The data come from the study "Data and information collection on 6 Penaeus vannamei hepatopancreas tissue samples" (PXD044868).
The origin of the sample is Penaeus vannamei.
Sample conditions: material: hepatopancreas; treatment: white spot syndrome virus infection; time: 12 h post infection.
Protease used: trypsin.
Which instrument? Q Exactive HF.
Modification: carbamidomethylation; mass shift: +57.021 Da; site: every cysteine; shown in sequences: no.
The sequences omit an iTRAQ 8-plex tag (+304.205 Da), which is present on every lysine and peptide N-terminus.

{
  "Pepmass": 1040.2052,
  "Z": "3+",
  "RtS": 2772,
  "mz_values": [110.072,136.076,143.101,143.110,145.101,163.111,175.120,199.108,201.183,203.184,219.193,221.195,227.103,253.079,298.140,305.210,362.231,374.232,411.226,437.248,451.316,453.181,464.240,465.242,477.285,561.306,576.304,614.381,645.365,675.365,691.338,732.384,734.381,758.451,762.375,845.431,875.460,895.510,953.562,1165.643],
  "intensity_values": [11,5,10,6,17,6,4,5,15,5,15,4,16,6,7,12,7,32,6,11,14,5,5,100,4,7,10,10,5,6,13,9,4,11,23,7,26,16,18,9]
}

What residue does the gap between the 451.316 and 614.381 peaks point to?
A difference of 163.065 is observed; it matches tyrosine (Y), residue mass 163.063.

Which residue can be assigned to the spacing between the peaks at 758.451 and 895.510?
The difference is 137.059, which corresponds to histidine (H), residue mass 137.059.

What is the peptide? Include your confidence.
GPWIHPEIDNPEYTPDPEIYK - almost certain, 99%

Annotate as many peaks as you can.
110.072 imm(H), 136.076 imm(Y), 362.231 b1, 451.316 y1, 477.285 y5(2+), 561.306 b7(2+), 614.381 y2, 645.365 b3, 675.365 b9(2+), 732.384 b10(2+), 758.451 b4, 845.431 b12(2+), 895.510 b5, 953.562 y5, 1165.643 y7

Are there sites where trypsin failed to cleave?
Missed sites: 0.